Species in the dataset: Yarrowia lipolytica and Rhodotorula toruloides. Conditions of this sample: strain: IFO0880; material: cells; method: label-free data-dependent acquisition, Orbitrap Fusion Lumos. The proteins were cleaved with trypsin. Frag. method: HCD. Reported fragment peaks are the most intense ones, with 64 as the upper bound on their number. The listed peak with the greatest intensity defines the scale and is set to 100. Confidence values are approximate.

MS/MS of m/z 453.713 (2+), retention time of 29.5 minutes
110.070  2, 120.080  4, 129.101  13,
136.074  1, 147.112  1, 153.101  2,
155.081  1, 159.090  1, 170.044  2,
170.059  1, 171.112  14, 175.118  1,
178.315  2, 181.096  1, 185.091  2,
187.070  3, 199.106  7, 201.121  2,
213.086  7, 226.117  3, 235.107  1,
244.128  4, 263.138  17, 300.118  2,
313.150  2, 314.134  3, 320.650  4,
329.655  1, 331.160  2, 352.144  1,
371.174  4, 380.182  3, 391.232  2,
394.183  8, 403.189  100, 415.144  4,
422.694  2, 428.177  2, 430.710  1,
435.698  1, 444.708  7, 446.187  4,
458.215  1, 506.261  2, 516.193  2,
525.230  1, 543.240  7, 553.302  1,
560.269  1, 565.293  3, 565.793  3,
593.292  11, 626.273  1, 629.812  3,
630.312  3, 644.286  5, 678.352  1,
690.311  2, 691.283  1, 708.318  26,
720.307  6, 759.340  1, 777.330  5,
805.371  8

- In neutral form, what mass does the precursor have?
  The calculation (m/z − 1.00728) × 2 returns 905.411 Da.

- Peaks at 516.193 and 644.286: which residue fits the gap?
  Delta = 128.093; match: lysine (K) (residue mass 128.095).

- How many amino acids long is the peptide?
  The peptide is 8 residues long.

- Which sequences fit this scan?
  TPDSDKPF, very strong, 99%

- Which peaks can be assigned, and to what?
  263.138 y2; 391.232 y3; 506.261 y4; 593.292 y5; 708.318 y6; 805.371 y7; 403.189 y7²⁺; 199.106 b2; 314.134 b3; 516.193 b5; 644.286 b6; 371.174 b7²⁺; 690.311 y6-H2O; 394.183 y7-H2O²⁺; 181.096 b2-H2O; 626.273 b6-H2O; 171.112 a2; 444.708 precursor-H2O²⁺; 185.091 internal-PD-CO; 213.086 internal-PD; 244.128 internal-DK; 300.118 internal-PDS; 313.150 internal-SDK-H2O; 331.160 internal-SDK; 415.144 internal-PDSD; 446.187 internal-DSDK; 543.240 internal-PDSDK; 120.080 imm. F

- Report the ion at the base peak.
  The ion at m/z 403.189 is y7²⁺, corresponding to the last 7 residues (PDSDKPF), charge 2+.

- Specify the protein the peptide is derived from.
  Ubiquinol-cytochrome-c reductase complex subunit (QCR10)-domain containing protein (AAT19DRAFT_13608, A0A2T0AC13, Rhodotorula toruloides), residues 103 to 110; number of other genes with the same peptide: 2.